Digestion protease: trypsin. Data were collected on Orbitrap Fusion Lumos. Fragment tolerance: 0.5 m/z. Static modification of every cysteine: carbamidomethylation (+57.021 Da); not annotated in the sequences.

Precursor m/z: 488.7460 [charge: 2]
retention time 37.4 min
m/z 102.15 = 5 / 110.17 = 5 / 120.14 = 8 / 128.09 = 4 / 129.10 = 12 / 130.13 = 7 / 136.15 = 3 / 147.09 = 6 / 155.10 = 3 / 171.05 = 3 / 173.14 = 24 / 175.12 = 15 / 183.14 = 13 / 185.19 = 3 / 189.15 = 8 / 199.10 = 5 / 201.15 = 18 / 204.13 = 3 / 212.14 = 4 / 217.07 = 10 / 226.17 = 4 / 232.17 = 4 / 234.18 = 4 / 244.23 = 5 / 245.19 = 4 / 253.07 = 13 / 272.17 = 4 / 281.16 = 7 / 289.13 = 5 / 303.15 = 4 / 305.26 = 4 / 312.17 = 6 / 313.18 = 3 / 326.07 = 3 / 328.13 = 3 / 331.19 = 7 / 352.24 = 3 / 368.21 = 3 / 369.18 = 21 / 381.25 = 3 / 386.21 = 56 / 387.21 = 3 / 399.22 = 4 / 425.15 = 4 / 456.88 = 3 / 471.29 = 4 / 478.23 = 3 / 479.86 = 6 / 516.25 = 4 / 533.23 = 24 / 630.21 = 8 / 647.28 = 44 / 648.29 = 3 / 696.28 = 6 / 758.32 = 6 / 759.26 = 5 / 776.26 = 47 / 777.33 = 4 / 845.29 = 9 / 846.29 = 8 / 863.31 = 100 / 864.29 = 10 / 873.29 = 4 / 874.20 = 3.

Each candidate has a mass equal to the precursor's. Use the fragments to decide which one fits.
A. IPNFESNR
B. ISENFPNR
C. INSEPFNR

It is B, ISENFPNR. Ion matches (b and y): 4 for A, 8 for B and 5 for C.

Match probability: 99%
Assignments: F immonium 120.14, a2 173.14, y1 175.12, b2-H2O 183.14, b2 201.15, y2-NH3 272.17, y2 289.13, b3-H2O 312.17, y3-H2O 368.21, y3-NH3 369.18, y3 386.21, y3 isotope 387.21, y4-NH3 516.25, y4 533.23, y5-NH3 630.21, y5 647.28, y5 isotope 648.29, y6-H2O 758.32, y6 776.26, y6 isotope 777.33, y7-H2O 845.29, y7 863.31, y7 isotope 864.29